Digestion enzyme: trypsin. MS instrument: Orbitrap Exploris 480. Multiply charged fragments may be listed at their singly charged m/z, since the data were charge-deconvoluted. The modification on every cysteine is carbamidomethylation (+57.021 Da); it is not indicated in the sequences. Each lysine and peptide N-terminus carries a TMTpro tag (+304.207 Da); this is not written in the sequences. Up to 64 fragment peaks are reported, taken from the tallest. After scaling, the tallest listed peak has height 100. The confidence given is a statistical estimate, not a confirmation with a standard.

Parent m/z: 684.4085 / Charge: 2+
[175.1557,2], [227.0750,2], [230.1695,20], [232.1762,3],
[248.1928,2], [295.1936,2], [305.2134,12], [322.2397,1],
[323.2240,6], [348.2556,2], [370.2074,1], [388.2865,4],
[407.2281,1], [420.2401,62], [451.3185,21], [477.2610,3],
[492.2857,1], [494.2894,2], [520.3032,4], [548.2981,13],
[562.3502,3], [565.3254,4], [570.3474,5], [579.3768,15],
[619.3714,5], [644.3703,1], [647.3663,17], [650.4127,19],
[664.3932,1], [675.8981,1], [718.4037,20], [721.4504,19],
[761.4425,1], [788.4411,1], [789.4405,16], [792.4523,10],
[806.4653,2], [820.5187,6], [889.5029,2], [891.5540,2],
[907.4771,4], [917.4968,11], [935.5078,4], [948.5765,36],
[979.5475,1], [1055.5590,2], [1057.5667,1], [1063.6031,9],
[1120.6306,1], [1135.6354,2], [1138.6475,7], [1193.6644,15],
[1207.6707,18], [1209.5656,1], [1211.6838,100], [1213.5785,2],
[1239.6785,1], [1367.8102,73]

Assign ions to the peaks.
y1 +K: 451.3185
y2 +Q: 579.3768
y3 +A: 650.4127
y4 +A: 721.4504
y5 +V: 820.5187
y6 +A: 891.5540
y7 +G: 948.5765
b1 +N(deam): 420.2401
b2 +G: 477.2610
b3 +A: 548.2981
b4 +V: 647.3663
b5 +A: 718.4037
b6 +A: 789.4405
b7 +Q: 917.4968
y2-NH3: 562.3502
a3: 520.3032
a4: 619.3714
a6: 761.4425
a7: 889.5029
p-NH3++: 675.8981
p: 1367.8102
int. VAAQ: 370.2074
cleaved tag: 305.2134

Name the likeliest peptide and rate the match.
N(deam)GAVAAQK, 99%